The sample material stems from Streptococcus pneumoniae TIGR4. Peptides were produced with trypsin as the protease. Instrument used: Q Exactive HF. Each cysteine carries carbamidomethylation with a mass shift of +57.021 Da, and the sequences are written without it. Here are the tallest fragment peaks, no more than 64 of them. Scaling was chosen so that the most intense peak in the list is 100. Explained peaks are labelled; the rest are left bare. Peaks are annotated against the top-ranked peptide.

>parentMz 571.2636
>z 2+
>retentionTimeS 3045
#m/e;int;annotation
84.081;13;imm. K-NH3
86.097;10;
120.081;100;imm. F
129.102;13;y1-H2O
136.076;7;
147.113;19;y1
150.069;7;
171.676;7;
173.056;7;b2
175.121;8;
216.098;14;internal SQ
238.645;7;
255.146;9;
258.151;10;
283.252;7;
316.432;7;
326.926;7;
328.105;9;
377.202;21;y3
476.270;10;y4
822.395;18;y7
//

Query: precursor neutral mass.
1140.513 Da, the result of (m/z minus 1.00728) times 2.

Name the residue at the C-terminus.
Lysine, symbol K.

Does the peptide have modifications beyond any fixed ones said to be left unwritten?
Nope.

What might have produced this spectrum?
DGFSQMVTEK (0.99)

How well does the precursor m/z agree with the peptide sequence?
Referenced to the computed m/z of 571.2633, the error is +0.5 ppm.

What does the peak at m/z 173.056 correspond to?
The peak at m/z 173.056 comes from b2, that is, the first 2 residues (DG), charge 1+.